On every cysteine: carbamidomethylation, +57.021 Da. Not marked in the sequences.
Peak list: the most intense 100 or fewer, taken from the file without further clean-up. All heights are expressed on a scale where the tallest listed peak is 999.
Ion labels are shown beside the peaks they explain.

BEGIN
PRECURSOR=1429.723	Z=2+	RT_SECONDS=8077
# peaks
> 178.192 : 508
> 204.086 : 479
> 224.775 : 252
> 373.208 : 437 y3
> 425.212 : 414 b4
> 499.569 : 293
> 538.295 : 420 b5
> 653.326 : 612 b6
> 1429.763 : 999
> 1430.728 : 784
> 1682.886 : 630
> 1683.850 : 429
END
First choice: SLSHIDPDVLYPSLNVTSFDSVVPEK
P(correct): 0.60
Precursor neutral mass: 2857.431 Da

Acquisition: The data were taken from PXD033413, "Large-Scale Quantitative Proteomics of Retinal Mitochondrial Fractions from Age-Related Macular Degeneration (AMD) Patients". Sample: Homo sapiens. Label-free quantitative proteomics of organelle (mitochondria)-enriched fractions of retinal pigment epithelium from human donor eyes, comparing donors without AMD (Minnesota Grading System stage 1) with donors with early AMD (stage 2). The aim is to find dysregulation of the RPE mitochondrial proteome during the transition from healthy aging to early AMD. The sample was digested using trypsin. Data acquired on Orbitrap Fusion Lumos.